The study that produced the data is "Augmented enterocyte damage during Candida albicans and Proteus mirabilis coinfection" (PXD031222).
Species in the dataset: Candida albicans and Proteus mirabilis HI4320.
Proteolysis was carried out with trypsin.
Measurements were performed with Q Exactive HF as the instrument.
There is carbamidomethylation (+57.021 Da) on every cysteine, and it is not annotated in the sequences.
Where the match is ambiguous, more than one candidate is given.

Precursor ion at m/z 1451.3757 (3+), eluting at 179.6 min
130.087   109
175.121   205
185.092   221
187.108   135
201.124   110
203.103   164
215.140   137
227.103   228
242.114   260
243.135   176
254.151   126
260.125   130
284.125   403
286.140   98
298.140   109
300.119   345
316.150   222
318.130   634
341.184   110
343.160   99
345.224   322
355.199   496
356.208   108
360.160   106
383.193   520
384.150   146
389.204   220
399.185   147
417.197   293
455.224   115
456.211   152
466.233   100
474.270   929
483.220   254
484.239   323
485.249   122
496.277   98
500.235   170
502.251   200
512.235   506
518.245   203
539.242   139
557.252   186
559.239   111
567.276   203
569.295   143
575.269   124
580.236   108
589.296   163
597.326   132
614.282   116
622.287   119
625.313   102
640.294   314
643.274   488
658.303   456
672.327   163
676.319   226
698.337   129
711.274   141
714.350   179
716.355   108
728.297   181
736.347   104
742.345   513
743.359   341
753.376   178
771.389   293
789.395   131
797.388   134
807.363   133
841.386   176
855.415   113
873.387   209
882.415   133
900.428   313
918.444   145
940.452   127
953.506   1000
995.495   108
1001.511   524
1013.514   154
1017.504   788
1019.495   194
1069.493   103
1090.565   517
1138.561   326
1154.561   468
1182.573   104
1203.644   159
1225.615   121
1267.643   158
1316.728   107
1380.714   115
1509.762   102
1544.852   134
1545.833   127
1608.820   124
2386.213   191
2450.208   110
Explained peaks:
953.506: y9-CH4SO
474.270: y4
1017.504: y9
318.130: b3
383.193: internal PEGV
1090.565: y19++
512.235: internal PEGVE
643.274: internal PEGVEM
1154.561: y10
658.303: b7-H2O
284.125: internal PEG
300.119: b3-H2O
345.224: y3
900.428: b9-H2O
771.389: b8-H2O
417.197: b4
242.114: internal TGT-H2O
483.220: internal PGDNV
676.319: b7
316.150: internal TDV
185.092: b2-H2O
389.204: a4
175.121: y1
518.245: b5
557.252: b6-H2O
500.235: b5-H2O
203.103: b2
589.296: y5
672.327: y6-CH4SO
1203.644: y11-CH4SO
1267.643: y11
1013.514: b10-H2O
399.185: b4-H2O
384.150: internal PGDN
918.444: b9
1544.852: y14-CH4SO
807.363: y7
789.395: b8
260.125: internal TGT
575.269: b6
1608.820: y14
1380.714: y12
298.140: internal TDV-H2O
1316.728: y12-CH4SO
360.160: y6-NH3++
625.313: y11-H2O++
1509.762: y13
286.140: y5-H2O++
Proposed sequence: TTDVTGTIELPEGVEMVMPGDNVNMIVELIHPIAM(ox)DEGLR (confidence 99%)
Modified residues: oxidation on M35
Chemical formula: C186H307N47O64S4
Monoisotopic mass: 4351.1096 Da
Precursor mass error: -1.0 ppm
Explained intensity: 60%
Bond coverage: 20 of 39
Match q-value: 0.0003
Protein's organism: Proteus mirabilis